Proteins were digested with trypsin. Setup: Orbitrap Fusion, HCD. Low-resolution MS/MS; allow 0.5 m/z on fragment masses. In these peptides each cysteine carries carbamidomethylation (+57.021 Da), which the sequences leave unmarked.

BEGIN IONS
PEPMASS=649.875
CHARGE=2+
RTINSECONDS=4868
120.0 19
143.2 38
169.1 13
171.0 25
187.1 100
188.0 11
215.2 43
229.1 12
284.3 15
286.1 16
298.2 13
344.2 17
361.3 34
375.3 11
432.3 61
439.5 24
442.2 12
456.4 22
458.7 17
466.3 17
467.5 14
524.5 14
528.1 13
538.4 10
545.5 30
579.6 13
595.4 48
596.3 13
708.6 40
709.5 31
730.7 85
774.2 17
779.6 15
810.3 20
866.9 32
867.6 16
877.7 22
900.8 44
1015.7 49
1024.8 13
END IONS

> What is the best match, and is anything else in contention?
GLIDGLGQIASVR
Probability: 99%
Competing matches: n/a

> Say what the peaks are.
143.2 a2, 171.0 b2, 284.3 b3, 344.2 y3-NH3, 361.3 y3, 432.3 y4, 456.4 b5, 545.5 y5, 730.7 y7, 867.6 b9, 900.8 y9, 1015.7 y10

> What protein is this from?
MxaH (mxaH, O30797), residues 123 to 135; the same sequence is also encoded elsewhere (other genes: 1).

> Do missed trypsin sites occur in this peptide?
None were missed.